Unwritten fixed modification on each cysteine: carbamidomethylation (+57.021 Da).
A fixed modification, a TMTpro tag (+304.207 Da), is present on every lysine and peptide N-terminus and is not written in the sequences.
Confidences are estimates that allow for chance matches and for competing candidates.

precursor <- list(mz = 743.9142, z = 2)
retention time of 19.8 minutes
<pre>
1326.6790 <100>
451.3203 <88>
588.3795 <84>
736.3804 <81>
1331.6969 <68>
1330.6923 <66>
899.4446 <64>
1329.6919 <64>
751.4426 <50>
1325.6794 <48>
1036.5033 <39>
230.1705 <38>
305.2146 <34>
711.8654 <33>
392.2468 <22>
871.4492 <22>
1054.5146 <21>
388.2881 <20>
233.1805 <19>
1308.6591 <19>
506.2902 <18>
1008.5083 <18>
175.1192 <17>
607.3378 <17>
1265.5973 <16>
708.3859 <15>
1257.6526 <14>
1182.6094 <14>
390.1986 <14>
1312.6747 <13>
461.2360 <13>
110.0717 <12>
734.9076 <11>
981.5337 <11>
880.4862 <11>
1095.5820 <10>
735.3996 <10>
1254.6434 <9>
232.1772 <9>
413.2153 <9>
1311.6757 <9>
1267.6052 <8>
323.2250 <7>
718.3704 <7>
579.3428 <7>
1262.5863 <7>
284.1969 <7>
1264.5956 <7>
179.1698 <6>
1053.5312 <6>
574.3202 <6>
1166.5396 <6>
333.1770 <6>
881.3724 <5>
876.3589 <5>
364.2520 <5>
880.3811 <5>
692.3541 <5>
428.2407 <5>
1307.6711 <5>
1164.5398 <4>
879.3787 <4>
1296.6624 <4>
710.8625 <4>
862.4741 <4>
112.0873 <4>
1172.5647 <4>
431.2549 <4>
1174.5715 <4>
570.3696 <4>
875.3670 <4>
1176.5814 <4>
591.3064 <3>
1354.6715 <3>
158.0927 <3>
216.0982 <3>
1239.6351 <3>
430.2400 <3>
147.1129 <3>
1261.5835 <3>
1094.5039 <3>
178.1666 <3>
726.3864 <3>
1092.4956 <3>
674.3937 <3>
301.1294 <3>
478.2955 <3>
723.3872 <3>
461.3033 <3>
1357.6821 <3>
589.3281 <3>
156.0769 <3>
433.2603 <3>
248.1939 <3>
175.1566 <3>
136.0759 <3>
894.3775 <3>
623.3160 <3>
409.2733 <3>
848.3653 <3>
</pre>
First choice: SNTEYHK
Certainty: very strong, 99%
Elemental formula: C53[13C]14H105N13[15N]4O20
Calculated monoisotopic mass: 1485.8073 Da
Precursor error: +4.4 ppm
Share of listed intensity explained: 44%
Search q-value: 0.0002
From protein: E3 ubiquitin-protein ligase HUWE1 (HUWE1, Q7Z6Z7)
Observed mass: 1485.814 Da
Assignments: 110.07 = imm. H, 136.08 = imm. Y, 305.21 = intact tag, 364.25 = a1, 392.25 = b1, 451.32 = y1, 478.30 = a2, 506.29 = b2, 570.37 = y2-H2O, 579.34 = a3, 588.38 = y2, 589.33 = b3-H2O, 607.34 = b3, 708.39 = a4, 718.37 = b4-H2O, 734.91 = parent-H2O^2+, 735.40 = parent-NH3^2+, 736.38 = b4, 751.44 = y3, 862.47 = y4-H2O, 871.45 = a5, 880.49 = y4, 899.44 = b5, 981.53 = y5, 1008.51 = a6, 1036.50 = b6, 1095.58 = y6

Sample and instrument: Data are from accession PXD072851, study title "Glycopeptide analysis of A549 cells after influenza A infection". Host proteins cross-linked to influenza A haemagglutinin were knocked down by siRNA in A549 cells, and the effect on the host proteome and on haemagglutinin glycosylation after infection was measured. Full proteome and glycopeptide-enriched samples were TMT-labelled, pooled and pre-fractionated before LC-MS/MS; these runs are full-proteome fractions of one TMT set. The sample: organism: Homo sapiens; influenza A virus; strain: A549; material: cells; fraction: F13. Protein digestion was performed with trypsin. Frag. method: HCD.